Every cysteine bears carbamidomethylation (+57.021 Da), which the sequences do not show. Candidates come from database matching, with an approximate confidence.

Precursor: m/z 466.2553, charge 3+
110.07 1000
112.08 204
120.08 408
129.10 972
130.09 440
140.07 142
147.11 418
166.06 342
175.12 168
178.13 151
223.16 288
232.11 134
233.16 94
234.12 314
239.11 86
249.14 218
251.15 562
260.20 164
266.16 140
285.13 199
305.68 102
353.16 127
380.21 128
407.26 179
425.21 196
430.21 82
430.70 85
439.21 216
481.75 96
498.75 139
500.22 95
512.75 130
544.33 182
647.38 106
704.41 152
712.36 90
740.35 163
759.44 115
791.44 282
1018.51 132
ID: LHKCVSQHFLK
Estimated confidence: very strong, 99%
Other contenders: none
Elemental formula: C63H101N19O15S
Calculated mass: 1395.7445 Da
Share of listed intensity explained: 59%
Cleavages seen: 7 of 10
Measured neutral mass: 1395.744 Da
Residues whose order the peaks leave open: L1-H2, C4-V5, S6-Q7
Interpreted peaks: [(110.07, "imm. H"), (129.10, "y1-H2O"), (251.15, "b2"), (130.09, "y1-NH3"), (147.11, "y1"), (120.08, "imm. F"), (223.16, "a2"), (285.13, "int(HF)"), (544.33, "y4"), (407.26, "y3"), (260.20, "y2"), (266.16, "int(HK)"), (1018.51, "y8"), (380.21, "y6(2+)"), (353.16, "int(SQH)"), (500.22, "int(SQHF)")]

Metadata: Recorded for this sample: run type: standard. The data were collected using HCD fragmentation. Source: synthetic peptides.